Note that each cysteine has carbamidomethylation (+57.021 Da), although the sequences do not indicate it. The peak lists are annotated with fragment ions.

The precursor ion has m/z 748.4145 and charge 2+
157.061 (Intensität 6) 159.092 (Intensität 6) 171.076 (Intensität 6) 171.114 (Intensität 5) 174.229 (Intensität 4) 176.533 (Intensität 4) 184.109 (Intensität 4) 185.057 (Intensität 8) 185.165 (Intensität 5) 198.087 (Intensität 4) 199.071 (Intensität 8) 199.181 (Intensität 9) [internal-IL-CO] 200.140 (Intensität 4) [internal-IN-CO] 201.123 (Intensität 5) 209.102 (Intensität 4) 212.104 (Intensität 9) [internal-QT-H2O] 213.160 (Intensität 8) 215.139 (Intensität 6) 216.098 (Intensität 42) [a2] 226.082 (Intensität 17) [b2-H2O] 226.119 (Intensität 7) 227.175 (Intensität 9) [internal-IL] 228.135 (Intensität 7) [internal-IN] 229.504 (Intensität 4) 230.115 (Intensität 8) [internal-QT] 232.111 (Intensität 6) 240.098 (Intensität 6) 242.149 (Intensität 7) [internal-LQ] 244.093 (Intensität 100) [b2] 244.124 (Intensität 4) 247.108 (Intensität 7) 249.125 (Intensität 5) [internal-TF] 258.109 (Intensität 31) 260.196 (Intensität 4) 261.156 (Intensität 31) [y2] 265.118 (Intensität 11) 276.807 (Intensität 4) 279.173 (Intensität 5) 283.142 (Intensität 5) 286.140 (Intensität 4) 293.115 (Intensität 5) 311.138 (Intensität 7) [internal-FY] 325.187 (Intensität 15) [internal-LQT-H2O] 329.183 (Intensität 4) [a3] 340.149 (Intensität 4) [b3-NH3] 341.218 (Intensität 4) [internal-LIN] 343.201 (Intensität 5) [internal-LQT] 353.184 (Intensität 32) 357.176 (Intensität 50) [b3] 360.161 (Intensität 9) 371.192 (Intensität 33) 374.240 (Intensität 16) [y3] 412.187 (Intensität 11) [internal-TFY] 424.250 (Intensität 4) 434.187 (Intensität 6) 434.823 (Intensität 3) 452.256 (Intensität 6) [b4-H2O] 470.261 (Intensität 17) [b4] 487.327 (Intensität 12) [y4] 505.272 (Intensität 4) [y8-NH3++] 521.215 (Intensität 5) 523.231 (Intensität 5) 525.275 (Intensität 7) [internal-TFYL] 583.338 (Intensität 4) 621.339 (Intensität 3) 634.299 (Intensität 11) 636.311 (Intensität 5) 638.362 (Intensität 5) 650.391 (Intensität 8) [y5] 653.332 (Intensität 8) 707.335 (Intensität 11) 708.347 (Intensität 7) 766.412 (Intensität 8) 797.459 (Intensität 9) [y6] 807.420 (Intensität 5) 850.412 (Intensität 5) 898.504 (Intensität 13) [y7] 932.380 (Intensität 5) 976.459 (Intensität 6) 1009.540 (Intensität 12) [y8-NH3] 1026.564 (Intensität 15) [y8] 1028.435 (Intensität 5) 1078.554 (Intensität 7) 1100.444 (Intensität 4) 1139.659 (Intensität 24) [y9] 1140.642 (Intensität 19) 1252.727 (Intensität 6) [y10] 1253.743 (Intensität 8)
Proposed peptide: NEILQTFYLINK
Posterior probability: 99%
Mods: none
Chemical formula: C70H110N16O20
Precursor error: +4.2 ppm
Matched intensity: 55%
Backbone bonds with an ion: 9 of 11
Precursor neutral mass: 1494.814 Da
Order not fixed by the main ion series: N1-E2, N11-K12
Likely interfering peptide: EYTQDNILSHFM/2 at m/z 749.34, with 293.115: b2, 434.187: y3, 521.215: y4, 634.299: y5, 976.459: y8

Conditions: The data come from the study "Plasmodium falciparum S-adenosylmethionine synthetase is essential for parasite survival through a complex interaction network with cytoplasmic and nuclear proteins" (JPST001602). Sample conditions: organism: Plasmodium falciparum; strain: NF54; extract: streptavidin pull-down of biotinylated proteins; method: nanoLC-MS/MS Orbitrap Exploris 480 DDA positive mode. The peptides come from proteins digested with trypsin. Fragmented by HCD.